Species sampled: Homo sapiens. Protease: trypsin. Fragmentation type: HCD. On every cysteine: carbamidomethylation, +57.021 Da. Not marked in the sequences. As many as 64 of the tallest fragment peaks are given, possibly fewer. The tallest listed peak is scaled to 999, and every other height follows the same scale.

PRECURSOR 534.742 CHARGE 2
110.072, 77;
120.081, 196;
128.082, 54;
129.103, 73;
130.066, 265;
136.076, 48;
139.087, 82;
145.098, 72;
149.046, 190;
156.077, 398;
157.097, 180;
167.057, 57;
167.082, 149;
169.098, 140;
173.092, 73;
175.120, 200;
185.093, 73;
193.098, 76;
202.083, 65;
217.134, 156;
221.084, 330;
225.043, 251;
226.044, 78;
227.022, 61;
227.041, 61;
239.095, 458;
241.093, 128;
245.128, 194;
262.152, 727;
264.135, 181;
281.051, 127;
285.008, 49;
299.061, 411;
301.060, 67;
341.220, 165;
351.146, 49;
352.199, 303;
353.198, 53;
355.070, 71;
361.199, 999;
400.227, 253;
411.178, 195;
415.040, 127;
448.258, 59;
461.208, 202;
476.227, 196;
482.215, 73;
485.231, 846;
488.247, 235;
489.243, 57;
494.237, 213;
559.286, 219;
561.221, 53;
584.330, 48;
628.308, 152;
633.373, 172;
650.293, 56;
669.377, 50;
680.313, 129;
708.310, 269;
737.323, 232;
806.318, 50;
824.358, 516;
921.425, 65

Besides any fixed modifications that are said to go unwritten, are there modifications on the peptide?
The answer is no.

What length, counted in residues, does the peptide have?
Residue count: 9.

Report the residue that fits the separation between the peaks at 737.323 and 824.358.
The gap is 87.035, which matches serine (S), residue mass 87.032.

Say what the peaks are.
y1 +R = 175.120; y2 +W = 361.199; y3 +D = 476.227; y5 +SS = 650.293; y6 +S = 737.323; y7 +S = 824.358; y8++ +P = 461.208; b2 +FP = 245.128; a2 = 217.134; internal-PSSSSD = 561.221; imm. F = 120.081

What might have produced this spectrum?
FPSSSSDWR
ID confidence: very high
Lower-ranked matches: none

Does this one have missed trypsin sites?
Zero missed sites.

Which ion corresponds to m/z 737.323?
The peak at m/z 737.323 belongs to y6, i.e. the last 6 residues (SSSDWR), charge 1+.